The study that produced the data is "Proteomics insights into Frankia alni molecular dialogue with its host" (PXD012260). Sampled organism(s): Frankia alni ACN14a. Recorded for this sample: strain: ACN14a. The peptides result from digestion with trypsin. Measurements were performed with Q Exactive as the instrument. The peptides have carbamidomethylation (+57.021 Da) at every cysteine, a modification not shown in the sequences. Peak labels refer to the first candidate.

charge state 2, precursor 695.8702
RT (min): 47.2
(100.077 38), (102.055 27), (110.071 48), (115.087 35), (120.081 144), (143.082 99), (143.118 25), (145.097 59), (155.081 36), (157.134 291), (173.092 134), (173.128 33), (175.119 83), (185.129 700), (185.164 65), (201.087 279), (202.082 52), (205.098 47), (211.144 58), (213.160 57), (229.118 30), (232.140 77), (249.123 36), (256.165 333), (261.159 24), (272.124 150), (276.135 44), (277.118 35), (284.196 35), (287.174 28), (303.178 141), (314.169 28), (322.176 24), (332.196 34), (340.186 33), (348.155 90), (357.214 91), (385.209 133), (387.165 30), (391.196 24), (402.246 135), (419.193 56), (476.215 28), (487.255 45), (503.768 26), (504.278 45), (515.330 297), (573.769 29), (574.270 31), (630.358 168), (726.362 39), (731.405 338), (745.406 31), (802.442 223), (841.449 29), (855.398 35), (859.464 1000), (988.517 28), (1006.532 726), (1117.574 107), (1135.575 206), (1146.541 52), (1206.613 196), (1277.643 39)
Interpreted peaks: y1 175.119, y2 232.140, y3 303.178, y4 402.246, y5 515.330, y6 630.358, y7 731.405, y8 802.442, y9 859.464, y10 1006.532, y10²⁺ 503.768, y11 1135.575, y12 1206.613, y13 1277.643, b2 185.129, b3 256.165, b4 385.209, y9-H2O 841.449, y10-H2O 988.517, y11-H2O 1117.574, a2 157.134, a4 357.214, internal AA-CO 115.087, internal AA 143.082, internal AT-CO 145.097, internal AT-H2O 155.081, internal AT 173.092, internal IV-CO 185.164, internal AE 201.087, internal FG 205.098, internal IV 213.160, internal DI 229.118, internal EF-CO 249.123, internal AAE 272.124, internal FGA 276.135, internal EF 277.118, internal IVA 284.196, internal AEF 348.155, internal AAEF 419.193, Imm-E 102.055, Imm-F 120.081
Peptide matches:
1. LAAEFGATDIVAGR - 99%
Modifications: none; Mass error: +0.4 ppm; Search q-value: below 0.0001; Protein: Zn-containing alcohol dehydrogenase (FRAAL4829, Q0RGB8); Residues the ladder does not order: none